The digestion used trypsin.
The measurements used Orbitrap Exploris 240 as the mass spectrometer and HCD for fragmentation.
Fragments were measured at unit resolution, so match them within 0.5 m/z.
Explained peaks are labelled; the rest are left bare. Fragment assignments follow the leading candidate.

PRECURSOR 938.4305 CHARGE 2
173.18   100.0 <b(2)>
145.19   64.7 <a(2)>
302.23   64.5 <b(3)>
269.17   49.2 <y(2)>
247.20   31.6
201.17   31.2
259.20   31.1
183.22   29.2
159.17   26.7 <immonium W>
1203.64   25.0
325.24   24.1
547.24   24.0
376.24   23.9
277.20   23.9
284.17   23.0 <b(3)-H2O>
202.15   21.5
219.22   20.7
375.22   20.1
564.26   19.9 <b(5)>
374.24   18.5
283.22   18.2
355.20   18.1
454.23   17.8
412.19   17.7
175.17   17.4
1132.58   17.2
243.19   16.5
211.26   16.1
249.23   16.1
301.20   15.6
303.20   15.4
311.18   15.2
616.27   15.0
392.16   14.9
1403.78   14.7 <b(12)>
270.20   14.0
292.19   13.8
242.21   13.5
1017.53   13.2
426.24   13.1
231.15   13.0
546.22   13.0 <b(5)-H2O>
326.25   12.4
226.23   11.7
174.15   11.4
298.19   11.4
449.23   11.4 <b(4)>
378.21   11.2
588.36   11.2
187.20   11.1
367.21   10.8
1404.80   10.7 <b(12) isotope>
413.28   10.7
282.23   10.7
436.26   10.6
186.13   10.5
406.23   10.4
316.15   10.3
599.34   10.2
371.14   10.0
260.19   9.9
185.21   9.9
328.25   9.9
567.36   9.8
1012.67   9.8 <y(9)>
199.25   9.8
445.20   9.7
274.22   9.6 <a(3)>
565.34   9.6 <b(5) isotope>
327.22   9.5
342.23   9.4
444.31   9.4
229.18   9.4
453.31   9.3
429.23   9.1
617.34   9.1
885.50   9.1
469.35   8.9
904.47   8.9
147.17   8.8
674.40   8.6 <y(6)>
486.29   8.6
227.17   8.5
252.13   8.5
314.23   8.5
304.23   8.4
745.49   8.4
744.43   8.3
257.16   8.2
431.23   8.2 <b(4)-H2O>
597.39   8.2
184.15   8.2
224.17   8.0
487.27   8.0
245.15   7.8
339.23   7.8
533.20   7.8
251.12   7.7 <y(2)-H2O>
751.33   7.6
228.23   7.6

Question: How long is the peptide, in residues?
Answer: 16 amino acid residues.

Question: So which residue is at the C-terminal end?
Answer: Serine, symbol S.

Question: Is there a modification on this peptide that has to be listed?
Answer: Negative.

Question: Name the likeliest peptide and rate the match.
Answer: TAEFDWNKPINSGFYS [99%]

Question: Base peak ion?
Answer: m/z 173.18 is b(2): the first 2 residues (TA), charge 1+.

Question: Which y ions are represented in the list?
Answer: y2, y6 and y9.

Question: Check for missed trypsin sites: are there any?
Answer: None.